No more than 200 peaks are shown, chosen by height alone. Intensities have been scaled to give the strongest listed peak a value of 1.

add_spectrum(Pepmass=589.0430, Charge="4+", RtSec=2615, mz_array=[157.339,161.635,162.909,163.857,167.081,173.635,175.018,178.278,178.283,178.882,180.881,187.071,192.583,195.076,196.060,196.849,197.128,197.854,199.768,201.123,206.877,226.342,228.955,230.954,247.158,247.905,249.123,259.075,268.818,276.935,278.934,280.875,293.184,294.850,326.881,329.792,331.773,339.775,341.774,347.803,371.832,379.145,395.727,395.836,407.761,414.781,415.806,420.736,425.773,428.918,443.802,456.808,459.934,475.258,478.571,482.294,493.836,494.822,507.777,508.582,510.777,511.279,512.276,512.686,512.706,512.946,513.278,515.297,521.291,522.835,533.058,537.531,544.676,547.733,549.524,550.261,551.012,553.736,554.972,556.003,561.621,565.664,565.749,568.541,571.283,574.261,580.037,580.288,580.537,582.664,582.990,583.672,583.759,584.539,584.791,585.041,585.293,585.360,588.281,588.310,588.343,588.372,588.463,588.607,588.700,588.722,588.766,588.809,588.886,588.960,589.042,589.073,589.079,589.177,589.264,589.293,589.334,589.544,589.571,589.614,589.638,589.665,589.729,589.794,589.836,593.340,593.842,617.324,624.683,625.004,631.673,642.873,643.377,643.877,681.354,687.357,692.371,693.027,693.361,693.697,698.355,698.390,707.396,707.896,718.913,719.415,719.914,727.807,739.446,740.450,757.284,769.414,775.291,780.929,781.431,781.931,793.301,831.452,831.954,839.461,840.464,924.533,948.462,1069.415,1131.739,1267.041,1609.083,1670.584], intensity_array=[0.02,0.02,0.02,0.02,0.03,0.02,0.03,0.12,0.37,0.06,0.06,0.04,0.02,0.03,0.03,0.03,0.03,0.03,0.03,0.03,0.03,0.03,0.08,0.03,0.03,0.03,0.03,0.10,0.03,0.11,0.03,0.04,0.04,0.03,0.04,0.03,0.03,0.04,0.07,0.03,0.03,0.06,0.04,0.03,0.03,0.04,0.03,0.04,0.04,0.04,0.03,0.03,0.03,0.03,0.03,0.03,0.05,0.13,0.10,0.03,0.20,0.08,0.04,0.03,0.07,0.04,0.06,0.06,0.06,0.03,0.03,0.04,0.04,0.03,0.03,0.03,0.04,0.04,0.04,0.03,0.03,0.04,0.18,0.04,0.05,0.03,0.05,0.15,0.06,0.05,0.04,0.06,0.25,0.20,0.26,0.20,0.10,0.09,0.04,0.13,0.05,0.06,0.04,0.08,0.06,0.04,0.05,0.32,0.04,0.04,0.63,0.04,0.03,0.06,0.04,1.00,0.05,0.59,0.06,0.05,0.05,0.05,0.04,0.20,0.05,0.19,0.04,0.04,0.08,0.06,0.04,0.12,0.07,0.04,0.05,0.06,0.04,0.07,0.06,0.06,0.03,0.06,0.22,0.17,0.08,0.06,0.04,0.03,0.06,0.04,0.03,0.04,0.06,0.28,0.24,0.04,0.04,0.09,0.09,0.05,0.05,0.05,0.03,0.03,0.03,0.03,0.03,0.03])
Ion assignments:
y5+: 585.360
y5++: 293.184
y9++: 515.297
y11++ +GV: 593.340
y12++ +V: 642.873
y12+++: 428.918
y13++ +E: 707.396
y14++ +F: 780.929
y15++ +T: 831.452
y19+++: 693.027
b7+: 793.301
b9+ +FE: 1069.415
y13-H2O++: 698.390
b2-H2O+: 259.075
b7-H2O+: 775.291
prec-H2O++++: 584.539
prec-NH3++++: 584.791
prec++++: 589.042
prec-NH3++++ isotope: 585.041
prec-NH3++++ 2nd isotope: 585.293
y11++ isotope: 593.842
y12++ isotope: 643.377
y12++ 2nd isotope: 643.877
y19+++ isotope: 693.361
y19+++ 2nd isotope: 693.697
y13++ isotope: 707.896
y14++ isotope: 781.431
y14++ 2nd isotope: 781.931
y15++ isotope: 831.954
Matches:
1. EM[Oxidation]GEQTTFEVGVHGLHPDLIK (probable)
Modifications: oxidation on M2
Chemical formula: C103H161N27O34S
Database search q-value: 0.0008
Protein's organism: Bacillus subtilis

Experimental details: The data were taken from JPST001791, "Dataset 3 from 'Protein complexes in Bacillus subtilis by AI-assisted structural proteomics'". In terms of species, the sample is from Bacillus subtilis subsp. subtilis str. 168. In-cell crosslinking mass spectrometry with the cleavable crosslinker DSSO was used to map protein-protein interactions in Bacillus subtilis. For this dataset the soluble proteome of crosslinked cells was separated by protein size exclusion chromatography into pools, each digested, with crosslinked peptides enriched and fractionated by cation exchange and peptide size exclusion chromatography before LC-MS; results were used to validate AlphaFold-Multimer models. Conditions of this sample: strain: 168; material: cells, soluble proteome; treatment: in-cell crosslinking with DSSO; extract: crosslinked peptides enriched by cation exchange and size exclusion chromatography. Proteolysis was carried out with trypsin. The instrument in this experiment was Orbitrap Fusion Lumos.